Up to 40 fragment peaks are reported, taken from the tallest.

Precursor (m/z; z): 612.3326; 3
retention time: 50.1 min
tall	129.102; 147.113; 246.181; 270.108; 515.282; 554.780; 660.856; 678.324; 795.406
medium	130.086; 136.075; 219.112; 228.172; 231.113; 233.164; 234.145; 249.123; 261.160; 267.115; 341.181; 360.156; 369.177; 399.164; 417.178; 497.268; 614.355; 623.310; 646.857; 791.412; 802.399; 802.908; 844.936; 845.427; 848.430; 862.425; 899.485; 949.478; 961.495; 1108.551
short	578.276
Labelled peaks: 147.113 [y1] | 246.181 [y2] | 515.282 [y5] | 614.355 [y6] | 899.485 [y9] | 497.268 [b8++] | 1108.551 [b9] | 554.780 [b9++] | 660.856 [b11++] | 795.406 [b14++] | 844.936 [b15++] | 129.102 [y1-H2O] | 130.086 [y1-NH3] | 228.172 [y2-H2O] | 270.108 [int. PGD] | 369.177 [int. VPGD] | 136.075 [Y immonium]
ID: RRPYYTVGDLVPGDVK
Probability: 90%
Formula: C83H131N23O24 | Theoretical neutral mass: 1833.9737 Da | Intensity explained: 62% | Bonds covered: 7 of 15
Another precursor seems to contribute: EFTGLGNC[+57.0215]LSK, 2+, precursor 613.30. Ions: 234.145 [y2] | 678.324 [y6] | 791.412 [y7] | 848.430 [y8] | 949.478 [y9]

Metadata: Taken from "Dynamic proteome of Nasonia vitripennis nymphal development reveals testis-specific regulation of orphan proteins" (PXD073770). The specimen is from Nasonia vitripennis. Protein digestion was performed with trypsin. Instrument | Q Exactive HF.